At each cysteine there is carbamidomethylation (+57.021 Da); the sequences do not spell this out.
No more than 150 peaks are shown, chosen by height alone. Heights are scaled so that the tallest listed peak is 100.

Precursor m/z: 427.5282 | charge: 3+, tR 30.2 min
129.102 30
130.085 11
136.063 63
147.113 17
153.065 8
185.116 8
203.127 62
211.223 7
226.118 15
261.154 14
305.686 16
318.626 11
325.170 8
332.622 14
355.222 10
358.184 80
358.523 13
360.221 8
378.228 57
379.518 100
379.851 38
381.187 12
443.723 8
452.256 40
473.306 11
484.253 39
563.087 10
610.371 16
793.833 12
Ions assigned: 129.10 -> y1-H2O | 130.09 -> y1-NH3 | 147.11 -> y1 | 261.15 -> y2 | 305.69 -> y5(2+) | 355.22 -> y6(2+) | 360.22 -> y3 | 473.31 -> y4 | 484.25 -> y8-H2O(2+) | 610.37 -> y5
Call: S[+79.9663]QEM[+15.9949]VHLVNK (very strong)
Mods: phosphorylation on S1 and oxidation on M4; Elemental formula: C50H86N15O20PS; Mass error: -0.3 ppm; Share of listed intensity explained: 24%; Protein match: CD44 antigen (CD44, P16070); Protein positions: 706-715; Measured neutral mass: 1279.563 Da; Order not shown by the fragments: S1-M4

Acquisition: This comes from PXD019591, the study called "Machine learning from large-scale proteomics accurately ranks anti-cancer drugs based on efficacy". The biological source of the sample is Homo sapiens. Urea lysis, trypsin digestion, Oasis HLB desalting, TiO2 phosphopeptide enrichment; LC-MS/MS on Dionex UltiMate 3000 with Q Exactive Plus, 60 min gradient, data-dependent HCD acquisition. Sample details: material: cancer cell line. The protease used was trypsin. The mass spectrometer was Q Exactive Plus.